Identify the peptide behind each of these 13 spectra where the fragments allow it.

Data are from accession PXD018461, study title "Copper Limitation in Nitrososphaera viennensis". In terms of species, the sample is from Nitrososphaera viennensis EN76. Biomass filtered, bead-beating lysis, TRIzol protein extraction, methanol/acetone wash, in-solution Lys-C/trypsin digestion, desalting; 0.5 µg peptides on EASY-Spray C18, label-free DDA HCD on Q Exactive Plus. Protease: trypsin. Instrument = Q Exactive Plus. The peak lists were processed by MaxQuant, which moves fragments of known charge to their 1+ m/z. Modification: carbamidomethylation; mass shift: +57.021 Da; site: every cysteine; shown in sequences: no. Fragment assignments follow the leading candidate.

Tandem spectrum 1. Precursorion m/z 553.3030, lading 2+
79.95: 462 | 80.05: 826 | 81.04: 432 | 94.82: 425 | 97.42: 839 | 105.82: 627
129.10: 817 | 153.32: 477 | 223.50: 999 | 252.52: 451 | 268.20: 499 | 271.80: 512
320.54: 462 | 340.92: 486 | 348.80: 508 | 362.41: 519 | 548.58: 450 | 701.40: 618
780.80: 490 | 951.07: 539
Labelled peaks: 701.40 y6
What it could be:
1. EKFIEVANR (prob. 60%)

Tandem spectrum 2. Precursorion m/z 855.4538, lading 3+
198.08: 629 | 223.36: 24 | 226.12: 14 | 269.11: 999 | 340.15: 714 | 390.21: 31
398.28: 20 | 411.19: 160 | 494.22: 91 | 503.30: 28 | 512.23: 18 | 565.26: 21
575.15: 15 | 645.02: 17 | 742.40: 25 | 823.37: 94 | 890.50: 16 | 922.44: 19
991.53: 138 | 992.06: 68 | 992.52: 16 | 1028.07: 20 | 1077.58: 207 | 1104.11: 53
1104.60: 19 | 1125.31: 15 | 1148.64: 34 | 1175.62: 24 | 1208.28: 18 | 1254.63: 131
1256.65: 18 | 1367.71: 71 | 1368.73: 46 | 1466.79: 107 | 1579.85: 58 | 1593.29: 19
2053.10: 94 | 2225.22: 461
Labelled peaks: none
What it could be: no reliable match

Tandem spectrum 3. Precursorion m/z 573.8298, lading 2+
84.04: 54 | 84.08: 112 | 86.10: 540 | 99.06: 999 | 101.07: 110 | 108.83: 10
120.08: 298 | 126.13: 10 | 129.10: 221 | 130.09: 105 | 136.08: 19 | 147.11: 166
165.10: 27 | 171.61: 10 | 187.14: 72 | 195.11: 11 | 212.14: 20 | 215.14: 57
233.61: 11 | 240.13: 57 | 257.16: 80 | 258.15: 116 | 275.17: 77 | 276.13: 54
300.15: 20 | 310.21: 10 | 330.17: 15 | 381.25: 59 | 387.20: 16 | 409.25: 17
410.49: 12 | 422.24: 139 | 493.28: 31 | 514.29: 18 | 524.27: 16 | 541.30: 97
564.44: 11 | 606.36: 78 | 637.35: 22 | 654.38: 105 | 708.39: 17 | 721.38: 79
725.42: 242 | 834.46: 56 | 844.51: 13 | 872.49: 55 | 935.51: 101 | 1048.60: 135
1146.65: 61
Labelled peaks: none
What it could be: none found

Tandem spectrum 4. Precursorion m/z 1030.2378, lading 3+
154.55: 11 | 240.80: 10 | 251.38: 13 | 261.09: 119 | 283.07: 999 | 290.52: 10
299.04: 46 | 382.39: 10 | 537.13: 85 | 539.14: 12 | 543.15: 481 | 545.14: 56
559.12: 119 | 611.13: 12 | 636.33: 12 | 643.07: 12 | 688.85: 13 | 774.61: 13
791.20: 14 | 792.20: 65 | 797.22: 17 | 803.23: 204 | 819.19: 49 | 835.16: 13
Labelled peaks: none
What it could be: unidentified

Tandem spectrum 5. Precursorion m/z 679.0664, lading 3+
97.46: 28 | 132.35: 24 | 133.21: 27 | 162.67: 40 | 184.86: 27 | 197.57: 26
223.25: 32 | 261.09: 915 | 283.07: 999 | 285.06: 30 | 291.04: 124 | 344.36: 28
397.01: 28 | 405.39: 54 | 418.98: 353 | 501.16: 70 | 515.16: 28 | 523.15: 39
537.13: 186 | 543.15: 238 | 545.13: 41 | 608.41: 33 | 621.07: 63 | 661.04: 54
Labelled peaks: none
What it could be: unassigned

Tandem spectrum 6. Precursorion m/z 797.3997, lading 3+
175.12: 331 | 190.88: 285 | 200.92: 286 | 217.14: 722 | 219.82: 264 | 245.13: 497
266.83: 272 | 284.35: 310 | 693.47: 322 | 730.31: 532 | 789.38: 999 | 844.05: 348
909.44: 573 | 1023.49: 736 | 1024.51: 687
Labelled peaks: 789.38 y7 | 1023.49 y9 | 730.31 b6
What it could be:
1. TDRMPEPAKEVLPHPADMDLK (prob. 60%)

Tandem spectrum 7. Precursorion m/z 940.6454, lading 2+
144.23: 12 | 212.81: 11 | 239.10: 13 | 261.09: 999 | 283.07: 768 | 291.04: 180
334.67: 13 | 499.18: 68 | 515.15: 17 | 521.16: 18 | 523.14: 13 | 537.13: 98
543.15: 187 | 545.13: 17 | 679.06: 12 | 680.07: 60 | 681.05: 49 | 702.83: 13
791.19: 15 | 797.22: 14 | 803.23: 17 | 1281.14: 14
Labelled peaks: none
What it could be: unknown

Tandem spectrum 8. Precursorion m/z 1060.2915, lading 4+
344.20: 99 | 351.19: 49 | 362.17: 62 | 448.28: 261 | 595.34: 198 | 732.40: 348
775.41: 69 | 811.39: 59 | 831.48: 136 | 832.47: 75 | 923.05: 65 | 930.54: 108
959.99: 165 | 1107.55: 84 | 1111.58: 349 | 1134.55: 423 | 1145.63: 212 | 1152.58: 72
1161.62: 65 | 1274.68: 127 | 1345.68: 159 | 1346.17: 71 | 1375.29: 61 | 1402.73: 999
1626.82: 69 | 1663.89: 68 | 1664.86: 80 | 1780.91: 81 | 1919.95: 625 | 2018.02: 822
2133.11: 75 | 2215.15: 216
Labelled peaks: 448.28 y4 | 595.34 y5 | 732.40 y6 | 831.48 y7 | 930.54 y8 | 1145.63 y10 | 1274.68 y11 | 1345.68 y12 | 1402.73 y13 | 775.41 y14(2+) | 1134.55 b10 | 959.99 b18(2+) | 2018.02 b19 | 1107.55 b21(2+) | 344.20 internal PVF
What it could be:
1. ALSDFDRESLKGTVNGLDVPVFVDNFGAENTVVHFTISK (prob. 90%)
Mods: none
Calculated monoisotopic mass: 4237.1332 Da

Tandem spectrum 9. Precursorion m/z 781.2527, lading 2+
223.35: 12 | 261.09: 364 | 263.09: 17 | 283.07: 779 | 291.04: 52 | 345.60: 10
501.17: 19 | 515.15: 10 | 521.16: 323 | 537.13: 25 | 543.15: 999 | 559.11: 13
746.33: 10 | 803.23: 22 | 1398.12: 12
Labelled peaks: none
What it could be: no confident match

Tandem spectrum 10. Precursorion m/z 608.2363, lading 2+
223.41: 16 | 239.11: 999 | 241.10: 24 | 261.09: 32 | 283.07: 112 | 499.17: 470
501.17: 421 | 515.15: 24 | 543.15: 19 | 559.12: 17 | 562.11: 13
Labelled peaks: none
What it could be: no peptide assigned

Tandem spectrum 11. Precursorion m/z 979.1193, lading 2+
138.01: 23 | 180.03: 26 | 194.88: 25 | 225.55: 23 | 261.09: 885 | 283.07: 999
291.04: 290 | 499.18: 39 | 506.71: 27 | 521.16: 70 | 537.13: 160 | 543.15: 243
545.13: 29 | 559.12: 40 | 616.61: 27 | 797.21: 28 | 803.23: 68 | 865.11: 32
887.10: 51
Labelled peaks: none
What it could be: not identified

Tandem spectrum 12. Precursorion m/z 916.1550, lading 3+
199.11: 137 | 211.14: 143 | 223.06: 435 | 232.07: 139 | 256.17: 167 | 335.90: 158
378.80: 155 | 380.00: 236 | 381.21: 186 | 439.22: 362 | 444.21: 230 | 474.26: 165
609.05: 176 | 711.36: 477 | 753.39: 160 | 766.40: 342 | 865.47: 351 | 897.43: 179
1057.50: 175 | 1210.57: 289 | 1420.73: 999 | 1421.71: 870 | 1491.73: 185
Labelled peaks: none
What it could be: not identified

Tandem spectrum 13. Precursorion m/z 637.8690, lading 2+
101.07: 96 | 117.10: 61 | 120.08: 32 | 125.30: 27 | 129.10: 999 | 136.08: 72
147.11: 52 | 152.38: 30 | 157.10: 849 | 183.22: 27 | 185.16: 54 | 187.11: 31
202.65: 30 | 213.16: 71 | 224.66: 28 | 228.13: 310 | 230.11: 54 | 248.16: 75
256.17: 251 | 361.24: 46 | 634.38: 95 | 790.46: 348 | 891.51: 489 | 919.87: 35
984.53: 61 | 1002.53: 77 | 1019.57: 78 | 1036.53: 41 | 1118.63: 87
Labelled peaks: 147.11 y1 | 248.16 y2 | 361.24 y3 | 129.10 y1-H2O
What it could be:
1. KNTLTVAADITK (prob. 70%)